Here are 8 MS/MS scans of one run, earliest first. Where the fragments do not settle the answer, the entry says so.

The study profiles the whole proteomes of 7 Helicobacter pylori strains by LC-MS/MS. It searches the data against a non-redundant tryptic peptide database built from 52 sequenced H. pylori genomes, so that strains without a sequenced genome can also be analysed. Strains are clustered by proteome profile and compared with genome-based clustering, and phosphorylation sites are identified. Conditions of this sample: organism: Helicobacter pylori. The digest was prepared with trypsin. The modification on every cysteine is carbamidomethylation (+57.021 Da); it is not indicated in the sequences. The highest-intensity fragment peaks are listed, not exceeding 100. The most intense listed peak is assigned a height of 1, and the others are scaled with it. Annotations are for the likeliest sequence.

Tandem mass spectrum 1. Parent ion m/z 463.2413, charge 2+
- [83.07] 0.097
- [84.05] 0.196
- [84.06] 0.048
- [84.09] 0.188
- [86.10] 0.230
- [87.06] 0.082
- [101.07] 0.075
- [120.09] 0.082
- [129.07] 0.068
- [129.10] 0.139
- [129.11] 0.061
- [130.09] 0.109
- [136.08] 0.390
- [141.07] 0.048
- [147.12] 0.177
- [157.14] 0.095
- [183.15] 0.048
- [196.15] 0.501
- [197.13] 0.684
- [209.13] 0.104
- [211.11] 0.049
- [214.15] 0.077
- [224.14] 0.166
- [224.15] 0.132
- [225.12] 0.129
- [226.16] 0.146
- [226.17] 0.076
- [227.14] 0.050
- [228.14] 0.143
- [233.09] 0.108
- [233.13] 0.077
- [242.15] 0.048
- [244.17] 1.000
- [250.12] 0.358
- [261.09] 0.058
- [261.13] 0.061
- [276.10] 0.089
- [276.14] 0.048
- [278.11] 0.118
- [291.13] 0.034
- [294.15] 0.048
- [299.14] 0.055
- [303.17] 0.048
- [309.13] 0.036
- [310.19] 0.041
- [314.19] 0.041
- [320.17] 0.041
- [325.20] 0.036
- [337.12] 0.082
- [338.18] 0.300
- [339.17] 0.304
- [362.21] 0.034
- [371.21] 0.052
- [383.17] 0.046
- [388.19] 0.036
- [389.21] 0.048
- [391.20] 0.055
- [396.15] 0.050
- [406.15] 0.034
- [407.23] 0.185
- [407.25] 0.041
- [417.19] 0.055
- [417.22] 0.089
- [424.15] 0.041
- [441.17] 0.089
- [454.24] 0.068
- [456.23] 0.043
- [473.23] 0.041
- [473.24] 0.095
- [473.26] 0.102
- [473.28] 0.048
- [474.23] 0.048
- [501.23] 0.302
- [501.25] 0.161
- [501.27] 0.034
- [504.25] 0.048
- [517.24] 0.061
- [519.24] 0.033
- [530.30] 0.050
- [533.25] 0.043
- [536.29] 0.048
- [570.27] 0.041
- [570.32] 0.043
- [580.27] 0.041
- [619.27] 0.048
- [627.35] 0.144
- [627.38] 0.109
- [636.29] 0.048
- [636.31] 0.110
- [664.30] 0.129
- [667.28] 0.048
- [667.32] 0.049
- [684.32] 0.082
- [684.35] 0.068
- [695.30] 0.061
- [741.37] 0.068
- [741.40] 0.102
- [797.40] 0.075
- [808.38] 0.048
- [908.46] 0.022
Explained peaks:
| m/z | ion |
|---|---|
| 244.17 | y2 +PK |
| 407.23 | y3 +Y |
| 684.32 | y5 +NY |
| 797.40 | y6 +L |
| 242.15 | b2 +QL |
| 129.10 | y1-H2O |
| 130.09 | y1-NH3 |
| 667.32 | y5-NH3 |
| 224.14 | b2-H2O |
| 225.12 | b2-NH3 |
| 338.18 | b3-H2O |
| 339.17 | b3-NH3 |
| 501.25 | b4-H2O |
| 664.30 | b5-H2O |
| 214.15 | a2 |
| 454.24 | parent-H2O 2+ |
| 441.17 | internal-NYY |
| 136.08 | immonium Y |
Top hit: QLNYYPK [0.85]; anything else [0.15]
Calculated mass: 924.4705 Da
Error: -2.7 ppm
Matched intensity: 32%
Precursor neutral mass: 924.468 Da

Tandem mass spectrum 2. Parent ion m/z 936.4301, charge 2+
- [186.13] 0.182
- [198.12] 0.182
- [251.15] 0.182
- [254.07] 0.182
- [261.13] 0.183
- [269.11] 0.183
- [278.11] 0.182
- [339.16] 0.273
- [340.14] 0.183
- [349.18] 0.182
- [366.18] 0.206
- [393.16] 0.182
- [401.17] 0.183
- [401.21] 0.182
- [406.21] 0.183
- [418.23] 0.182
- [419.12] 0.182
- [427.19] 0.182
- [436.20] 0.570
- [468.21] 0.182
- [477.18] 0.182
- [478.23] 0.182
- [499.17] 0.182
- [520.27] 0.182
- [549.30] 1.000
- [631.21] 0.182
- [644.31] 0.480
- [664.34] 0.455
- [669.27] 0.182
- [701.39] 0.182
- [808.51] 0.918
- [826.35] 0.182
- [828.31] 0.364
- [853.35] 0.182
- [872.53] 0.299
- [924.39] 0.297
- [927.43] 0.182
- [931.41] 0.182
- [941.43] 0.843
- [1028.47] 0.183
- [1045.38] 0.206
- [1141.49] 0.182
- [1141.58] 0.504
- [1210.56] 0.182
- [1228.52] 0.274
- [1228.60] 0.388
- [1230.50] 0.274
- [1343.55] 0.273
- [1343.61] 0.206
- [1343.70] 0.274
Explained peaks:
| m/z | ion |
|---|---|
| 549.30 | y5 |
| 664.34 | y6 +D |
| 941.43 | y8 +NY |
| 1228.60 | y11 +SSI |
| 1343.61 | y12 +D |
| 401.21 | b4 |
| 1210.56 | y11-H2O |
| 401.17 | b8-NH3 2+ |
| 1028.47 | b10-NH3 |
| 927.43 | parent-H2O 2+ |
| 478.23 | internal-SINY |
Top hit: KGTNQDSSINYDSSSRL [0.90]
Calculated mass: 1870.8657 Da
Error: -10.7 ppm
Matched intensity: 29%
Precursor neutral mass: 1870.846 Da

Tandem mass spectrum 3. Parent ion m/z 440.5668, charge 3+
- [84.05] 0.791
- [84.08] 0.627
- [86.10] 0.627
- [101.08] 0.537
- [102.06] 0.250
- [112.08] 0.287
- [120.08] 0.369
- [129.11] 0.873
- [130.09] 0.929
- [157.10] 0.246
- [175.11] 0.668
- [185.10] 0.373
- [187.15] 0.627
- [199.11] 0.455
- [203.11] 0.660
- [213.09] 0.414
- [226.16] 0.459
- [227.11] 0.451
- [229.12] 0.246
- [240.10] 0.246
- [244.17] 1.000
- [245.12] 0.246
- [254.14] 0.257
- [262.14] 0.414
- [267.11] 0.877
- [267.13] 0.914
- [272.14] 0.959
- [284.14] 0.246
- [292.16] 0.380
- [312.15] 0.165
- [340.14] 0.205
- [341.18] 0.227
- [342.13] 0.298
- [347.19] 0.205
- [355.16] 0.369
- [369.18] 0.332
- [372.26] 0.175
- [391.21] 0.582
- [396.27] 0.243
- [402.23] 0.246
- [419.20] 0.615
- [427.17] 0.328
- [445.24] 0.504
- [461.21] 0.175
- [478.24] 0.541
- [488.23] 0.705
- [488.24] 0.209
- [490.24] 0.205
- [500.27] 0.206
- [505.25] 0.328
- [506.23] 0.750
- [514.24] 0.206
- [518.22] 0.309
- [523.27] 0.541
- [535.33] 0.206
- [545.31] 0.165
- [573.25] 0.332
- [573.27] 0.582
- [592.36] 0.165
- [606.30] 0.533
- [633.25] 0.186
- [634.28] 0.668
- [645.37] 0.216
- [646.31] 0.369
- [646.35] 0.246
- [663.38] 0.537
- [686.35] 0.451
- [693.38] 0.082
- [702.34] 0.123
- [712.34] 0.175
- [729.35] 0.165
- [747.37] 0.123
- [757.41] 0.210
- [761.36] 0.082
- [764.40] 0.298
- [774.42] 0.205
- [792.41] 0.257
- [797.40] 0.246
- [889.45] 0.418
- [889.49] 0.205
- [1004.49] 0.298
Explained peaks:
| m/z | ion |
|---|---|
| 372.26 | y3 +KPK |
| 535.33 | y4 +Y |
| 663.38 | y5 +Q |
| 792.41 | y6 +E |
| 889.49 | y7 +P |
| 445.24 | y7 2+ |
| 1004.49 | y8 +D |
| 226.16 | y2-H2O |
| 646.35 | y5-NH3 |
| 774.42 | y6-H2O |
| 185.10 | b2-H2O |
Top hit: TTIDPEQYKPK [0.90]
Calculated mass: 1318.6769 Da
Error: +1.3 ppm
Matched intensity: 11%
Precursor neutral mass: 1318.679 Da

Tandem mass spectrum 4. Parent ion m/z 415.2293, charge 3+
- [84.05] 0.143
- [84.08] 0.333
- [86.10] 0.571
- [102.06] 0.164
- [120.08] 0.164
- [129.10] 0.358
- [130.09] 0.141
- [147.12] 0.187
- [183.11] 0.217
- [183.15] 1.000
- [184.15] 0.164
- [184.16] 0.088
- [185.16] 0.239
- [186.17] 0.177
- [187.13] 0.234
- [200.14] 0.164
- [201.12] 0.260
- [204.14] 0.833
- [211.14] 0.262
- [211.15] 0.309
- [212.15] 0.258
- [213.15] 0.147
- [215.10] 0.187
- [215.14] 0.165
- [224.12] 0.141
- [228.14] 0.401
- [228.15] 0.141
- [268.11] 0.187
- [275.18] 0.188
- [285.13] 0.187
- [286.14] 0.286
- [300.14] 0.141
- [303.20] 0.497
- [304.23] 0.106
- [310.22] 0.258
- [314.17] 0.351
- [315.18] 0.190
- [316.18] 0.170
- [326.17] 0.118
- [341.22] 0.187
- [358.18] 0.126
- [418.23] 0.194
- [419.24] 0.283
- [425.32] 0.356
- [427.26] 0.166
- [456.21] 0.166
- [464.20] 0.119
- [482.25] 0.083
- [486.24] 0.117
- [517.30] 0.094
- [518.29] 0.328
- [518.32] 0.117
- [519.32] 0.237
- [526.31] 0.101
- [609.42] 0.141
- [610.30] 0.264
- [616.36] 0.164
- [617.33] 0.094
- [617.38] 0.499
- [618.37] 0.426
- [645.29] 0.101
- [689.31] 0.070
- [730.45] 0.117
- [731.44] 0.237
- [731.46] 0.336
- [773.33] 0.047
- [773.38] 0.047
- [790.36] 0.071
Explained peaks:
| m/z | ion |
|---|---|
| 204.14 | y2 +GK |
| 275.18 | y3 +A |
| 689.31 | y7 |
| 790.36 | y8 +T |
| 228.14 | b2 +LN |
| 341.22 | b3 +I |
| 130.09 | y1-NH3 |
| 486.24 | y5-NH3 |
| 773.33 | y8-NH3 |
Top hit: LNIITGENNAGK [0.90]
Calculated mass: 1242.6568 Da
Error: +7.4 ppm
Matched intensity: 13%
Precursor neutral mass: 1242.666 Da

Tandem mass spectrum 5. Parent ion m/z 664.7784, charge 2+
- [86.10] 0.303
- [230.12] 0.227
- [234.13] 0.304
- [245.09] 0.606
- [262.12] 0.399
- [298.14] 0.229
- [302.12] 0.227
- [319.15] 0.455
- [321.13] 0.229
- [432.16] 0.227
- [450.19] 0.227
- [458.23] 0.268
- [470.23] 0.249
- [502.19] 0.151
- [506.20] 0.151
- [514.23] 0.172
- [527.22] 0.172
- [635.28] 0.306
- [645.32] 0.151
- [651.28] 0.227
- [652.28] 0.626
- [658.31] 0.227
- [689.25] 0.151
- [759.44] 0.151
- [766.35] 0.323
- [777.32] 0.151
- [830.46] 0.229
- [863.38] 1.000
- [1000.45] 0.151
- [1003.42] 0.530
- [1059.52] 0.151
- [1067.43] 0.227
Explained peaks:
| m/z | ion |
|---|---|
| 652.28 | y5 |
| 863.38 | y7 +PN |
| 1067.43 | y9 +GM(ox) |
| 262.12 | b2 +NF |
| 319.15 | b3 +G |
| 302.12 | b3-NH3 |
Top hit: NFGM(ox)PNPCGYR [0.90]
Calculated mass: 1327.5438 Da
Error: -1.2 ppm
Matched intensity: 32%
Precursor neutral mass: 1327.542 Da

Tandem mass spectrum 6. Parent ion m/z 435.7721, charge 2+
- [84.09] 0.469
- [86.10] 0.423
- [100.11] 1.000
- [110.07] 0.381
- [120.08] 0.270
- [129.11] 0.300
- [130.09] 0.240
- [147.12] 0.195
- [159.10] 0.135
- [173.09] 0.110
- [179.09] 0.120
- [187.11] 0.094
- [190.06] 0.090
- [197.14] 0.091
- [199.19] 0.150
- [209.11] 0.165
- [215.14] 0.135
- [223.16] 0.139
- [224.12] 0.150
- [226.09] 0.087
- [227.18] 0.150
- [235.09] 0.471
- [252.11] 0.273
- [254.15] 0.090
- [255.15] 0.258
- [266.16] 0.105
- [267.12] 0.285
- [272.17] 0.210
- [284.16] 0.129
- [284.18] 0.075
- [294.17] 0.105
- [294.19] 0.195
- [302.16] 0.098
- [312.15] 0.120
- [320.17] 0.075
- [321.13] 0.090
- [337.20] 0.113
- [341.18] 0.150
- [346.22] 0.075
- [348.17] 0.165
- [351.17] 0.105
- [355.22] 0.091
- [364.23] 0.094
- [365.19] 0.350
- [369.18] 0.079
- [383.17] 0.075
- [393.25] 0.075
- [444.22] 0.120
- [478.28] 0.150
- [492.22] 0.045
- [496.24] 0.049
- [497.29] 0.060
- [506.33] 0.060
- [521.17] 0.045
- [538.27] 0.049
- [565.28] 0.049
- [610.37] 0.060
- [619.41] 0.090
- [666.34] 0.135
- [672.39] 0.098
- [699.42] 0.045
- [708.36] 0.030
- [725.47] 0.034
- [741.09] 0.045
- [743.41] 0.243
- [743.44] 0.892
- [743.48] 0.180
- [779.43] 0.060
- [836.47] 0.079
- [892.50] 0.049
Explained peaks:
| m/z | ion |
|---|---|
| 393.25 | y3 +VFK |
| 506.33 | y4 +L |
| 619.41 | y5 +I |
| 252.11 | b2 +NH |
| 365.19 | b3 +I |
| 478.28 | b4 +L |
| 130.09 | y1-NH3 |
| 235.09 | b2-NH3 |
| 348.17 | b3-NH3 |
| 224.12 | a2 |
| 364.23 | internal-HIL |
| 120.08 | immonium F |
Top hit: NHILVFK [0.75]; anything else [0.25]
Precursor neutral mass: 869.530 Da

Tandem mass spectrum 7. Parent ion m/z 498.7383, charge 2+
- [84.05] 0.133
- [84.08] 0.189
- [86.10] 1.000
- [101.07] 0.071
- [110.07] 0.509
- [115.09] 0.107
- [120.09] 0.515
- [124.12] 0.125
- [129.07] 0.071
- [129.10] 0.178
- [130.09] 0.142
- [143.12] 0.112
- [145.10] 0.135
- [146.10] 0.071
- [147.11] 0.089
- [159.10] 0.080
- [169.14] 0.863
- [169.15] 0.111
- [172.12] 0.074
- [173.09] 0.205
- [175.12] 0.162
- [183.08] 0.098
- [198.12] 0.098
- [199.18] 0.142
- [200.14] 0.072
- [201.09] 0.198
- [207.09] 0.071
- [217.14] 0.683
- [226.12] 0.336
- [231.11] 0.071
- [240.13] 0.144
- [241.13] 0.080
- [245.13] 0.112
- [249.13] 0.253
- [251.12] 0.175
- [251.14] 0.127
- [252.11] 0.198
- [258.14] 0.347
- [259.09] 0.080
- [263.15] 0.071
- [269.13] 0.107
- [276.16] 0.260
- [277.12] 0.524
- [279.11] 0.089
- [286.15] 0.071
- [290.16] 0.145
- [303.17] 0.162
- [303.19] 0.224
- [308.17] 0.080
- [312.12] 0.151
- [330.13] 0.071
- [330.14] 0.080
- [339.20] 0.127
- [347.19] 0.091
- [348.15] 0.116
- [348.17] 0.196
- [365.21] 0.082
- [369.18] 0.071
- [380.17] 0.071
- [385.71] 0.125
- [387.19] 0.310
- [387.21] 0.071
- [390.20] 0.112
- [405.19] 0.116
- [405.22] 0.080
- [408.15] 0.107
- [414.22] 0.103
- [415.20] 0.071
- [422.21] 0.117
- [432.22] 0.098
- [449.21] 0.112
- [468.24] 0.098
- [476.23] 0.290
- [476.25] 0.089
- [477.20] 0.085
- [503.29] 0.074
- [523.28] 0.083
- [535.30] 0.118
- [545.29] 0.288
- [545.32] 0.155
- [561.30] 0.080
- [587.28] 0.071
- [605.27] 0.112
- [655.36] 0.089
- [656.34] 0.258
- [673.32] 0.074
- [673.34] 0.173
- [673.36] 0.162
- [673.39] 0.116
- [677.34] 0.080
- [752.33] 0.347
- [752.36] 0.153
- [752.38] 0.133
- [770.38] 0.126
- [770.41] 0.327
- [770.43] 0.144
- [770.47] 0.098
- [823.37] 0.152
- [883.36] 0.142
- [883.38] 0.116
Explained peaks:
| m/z | ion |
|---|---|
| 147.11 | y1 +K |
| 276.16 | y2 +E |
| 476.23 | y4 +AE |
| 605.27 | y5 +E |
| 752.36 | y6 +F |
| 883.38 | y7 +M |
| 245.13 | b2 +IM |
| 258.14 | y2-H2O |
| 387.19 | y3-H2O |
| 587.28 | y5-H2O |
Top hit: IMFEAEEK [0.90]
Calculated mass: 995.4634 Da
Error: -1.3 ppm
Matched intensity: 11%
Precursor neutral mass: 995.462 Da

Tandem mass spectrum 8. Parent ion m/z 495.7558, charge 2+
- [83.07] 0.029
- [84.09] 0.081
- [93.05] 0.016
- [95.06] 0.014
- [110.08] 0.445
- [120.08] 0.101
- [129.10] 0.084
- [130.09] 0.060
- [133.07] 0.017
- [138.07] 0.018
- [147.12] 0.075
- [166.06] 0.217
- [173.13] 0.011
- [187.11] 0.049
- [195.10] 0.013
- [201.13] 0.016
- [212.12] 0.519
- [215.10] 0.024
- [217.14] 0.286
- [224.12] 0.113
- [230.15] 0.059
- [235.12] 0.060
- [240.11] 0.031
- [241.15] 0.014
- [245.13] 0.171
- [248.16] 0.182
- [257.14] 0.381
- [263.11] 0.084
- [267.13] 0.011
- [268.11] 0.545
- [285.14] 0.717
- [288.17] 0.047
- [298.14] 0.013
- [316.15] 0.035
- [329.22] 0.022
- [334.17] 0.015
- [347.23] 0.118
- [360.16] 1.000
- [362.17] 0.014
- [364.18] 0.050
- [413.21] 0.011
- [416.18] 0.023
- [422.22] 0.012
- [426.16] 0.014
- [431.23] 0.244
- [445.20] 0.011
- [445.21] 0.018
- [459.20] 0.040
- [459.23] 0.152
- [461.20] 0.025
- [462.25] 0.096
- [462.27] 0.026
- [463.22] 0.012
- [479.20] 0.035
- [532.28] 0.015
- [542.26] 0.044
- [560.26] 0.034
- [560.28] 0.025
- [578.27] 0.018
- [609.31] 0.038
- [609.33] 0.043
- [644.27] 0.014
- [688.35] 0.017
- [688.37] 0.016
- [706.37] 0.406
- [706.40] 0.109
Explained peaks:
| m/z | ion |
|---|---|
| 248.16 | y2 +TK |
| 347.23 | y3 +V |
| 462.25 | y4 +D |
| 609.33 | y5 +F |
| 706.37 | y6 +P |
| 422.22 | y7 2+ +H |
| 285.14 | b2 +FH |
| 644.27 | b5 +PFD |
| 230.15 | y2-H2O |
| 329.22 | y3-H2O |
| 688.37 | y6-H2O |
| 413.21 | y7-H2O 2+ |
| 267.13 | b2-H2O |
| 364.18 | b3-H2O |
| 257.14 | a2 |
| 360.16 | internal-PFD |
| 459.23 | internal-PFDV |
| 463.22 | internal-FDVT |
Top hit: FHPFDVTK [0.99]
Calculated mass: 989.4971 Da
Error: -0.0 ppm
Matched intensity: 46%
Precursor neutral mass: 989.497 Da